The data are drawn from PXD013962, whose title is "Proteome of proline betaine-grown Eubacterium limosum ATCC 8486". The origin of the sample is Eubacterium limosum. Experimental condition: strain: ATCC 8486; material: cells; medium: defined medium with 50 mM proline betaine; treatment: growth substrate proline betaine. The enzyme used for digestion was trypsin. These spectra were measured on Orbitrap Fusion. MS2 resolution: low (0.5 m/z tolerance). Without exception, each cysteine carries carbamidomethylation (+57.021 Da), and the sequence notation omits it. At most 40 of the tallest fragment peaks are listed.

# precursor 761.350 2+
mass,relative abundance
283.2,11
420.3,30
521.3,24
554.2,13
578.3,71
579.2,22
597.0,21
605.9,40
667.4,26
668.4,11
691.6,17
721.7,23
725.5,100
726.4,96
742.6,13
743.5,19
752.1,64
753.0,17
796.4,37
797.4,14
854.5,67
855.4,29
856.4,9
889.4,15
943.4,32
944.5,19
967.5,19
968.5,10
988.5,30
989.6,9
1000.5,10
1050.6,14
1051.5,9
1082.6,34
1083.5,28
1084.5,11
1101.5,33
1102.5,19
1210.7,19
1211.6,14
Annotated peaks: y4 420.3; y5 521.3; y6 578.3; y7 725.5; y8 854.5; y9 967.5; y10 1082.6; y11 1210.7; y11^2 605.9; b4 554.2; b5 667.4; b6 796.4; b7 943.4; b8 1000.5; b9 1101.5; y11-H2O^2 597.0; a2 283.2; prec-H2O^2 752.1; y6+i 579.2; b5+i 668.4; b6+i 797.4; y8+i 855.4; b7+i 944.5; y9+i 968.5; b9+i 1102.5; y11+i 1211.6
Call: FYQDLEFGTGGMR at M+1 (very likely)
Cleavages seen: 8 of 12 | Stretches of unproven order: F1-Y2, G10-R13